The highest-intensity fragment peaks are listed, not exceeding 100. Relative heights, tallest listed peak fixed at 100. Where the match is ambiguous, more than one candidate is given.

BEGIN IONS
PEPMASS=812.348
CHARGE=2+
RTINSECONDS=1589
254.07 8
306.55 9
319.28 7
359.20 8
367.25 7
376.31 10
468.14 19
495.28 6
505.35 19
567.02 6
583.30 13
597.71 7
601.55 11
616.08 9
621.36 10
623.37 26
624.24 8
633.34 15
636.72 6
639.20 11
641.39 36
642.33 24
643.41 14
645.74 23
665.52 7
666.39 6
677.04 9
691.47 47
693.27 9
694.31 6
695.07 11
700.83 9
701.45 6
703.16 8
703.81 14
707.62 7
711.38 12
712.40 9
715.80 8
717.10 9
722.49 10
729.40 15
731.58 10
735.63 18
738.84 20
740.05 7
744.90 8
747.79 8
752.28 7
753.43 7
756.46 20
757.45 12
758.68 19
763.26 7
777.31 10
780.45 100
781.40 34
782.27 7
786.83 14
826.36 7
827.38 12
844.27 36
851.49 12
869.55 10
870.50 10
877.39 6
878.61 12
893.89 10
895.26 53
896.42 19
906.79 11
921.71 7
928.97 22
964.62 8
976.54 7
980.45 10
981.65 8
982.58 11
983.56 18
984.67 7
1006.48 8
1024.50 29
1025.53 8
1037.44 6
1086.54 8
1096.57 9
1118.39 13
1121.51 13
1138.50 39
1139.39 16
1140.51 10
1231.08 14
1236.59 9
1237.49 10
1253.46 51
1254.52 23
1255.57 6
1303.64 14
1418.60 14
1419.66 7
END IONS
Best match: (fo)-VDKDNEDFQESNR
Confidence: 90%
Calculated mass: 1622.6809 Da | Cleavages seen: 9 of 12 | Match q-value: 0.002 | From protein: Ceruloplasmin (CP, P00450) | Location: 246-258 | Protein's organism: Homo sapiens | Residues the ladder does not order: V1-D2, S11-R13
Annotation:
780.45: y6
895.26: y7
1253.46: y10
691.47: y11²⁺
1138.50: y9
844.27: b7
781.40: y6 isotope
1024.50: y8
1254.52: y10 isotope
468.14: b4-H2O
505.35: y4
896.42: y7 isotope
1139.39: y9 isotope
633.34: y5
729.40: b6
583.30: b5-NH3
1121.51: y9-NH3
827.38: b7-NH3
711.38: b6-H2O
376.31: y3
1236.59: y10-NH3
359.20: y3-NH3
1006.48: y8-H2O
1025.53: y8 isotope
826.36: b7-H2O
763.26: y6-NH3
701.45: a6
877.39: y7-H2O

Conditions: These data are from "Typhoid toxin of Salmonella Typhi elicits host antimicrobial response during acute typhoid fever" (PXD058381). The sample was sourced from Homo sapiens. For digestion, trypsin was used. For these measurements the instrument was LTQ Orbitrap Elite and fragmentation was done by CID. Expect fragment mass errors of up to 0.5 m/z.